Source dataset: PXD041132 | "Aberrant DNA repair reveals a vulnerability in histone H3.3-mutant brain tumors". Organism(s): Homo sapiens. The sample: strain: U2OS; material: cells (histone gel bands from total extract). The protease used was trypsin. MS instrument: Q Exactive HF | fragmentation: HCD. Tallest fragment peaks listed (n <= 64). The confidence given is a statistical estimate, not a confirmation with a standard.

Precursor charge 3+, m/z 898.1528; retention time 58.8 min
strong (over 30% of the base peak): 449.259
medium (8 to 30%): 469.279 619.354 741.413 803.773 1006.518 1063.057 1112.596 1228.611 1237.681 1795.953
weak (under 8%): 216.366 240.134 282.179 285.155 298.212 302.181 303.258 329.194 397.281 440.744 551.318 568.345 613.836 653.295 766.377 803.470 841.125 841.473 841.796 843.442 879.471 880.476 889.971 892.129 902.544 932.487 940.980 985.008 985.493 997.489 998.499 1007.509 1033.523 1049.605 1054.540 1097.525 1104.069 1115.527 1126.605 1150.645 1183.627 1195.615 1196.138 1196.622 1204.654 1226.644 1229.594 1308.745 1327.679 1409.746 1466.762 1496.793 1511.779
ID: GNIK(+56.03)VLMATNRPDTLDPALMRPGR, 40% / something else, 60%
Precursor neutral mass: 2691.437 Da
Fragment ions: y8 2+ (449.26) | b16 (1795.95) | y19 2+ (1063.06) | y20 2+ (1112.60) | y18 2+ (1006.52) | b4 (469.28) | b11-NH3 (1237.68) | y21 2+ (1204.65) | y19-NH3 2+ (1054.54) | y17 2+ (940.98) | y11 2+ (613.84) | b16-NH3 2+ (889.97) | y8-NH3 (880.48) | y20-NH3 2+ (1104.07) | b13 (1466.76) | b3 (285.16) | b5 (568.35) | y22 3+ (841.13) | y21-NH3 2+ (1196.14) | y3 (329.19) | b5-NH3 (551.32) | y17-NH3 2+ (932.49) | y8-NH3 2+ (440.74) | y18-H2O 2+ (997.49) | int IK(+56.03) (298.21) | int IK(+56.03)V (397.28) | y11 (1226.64)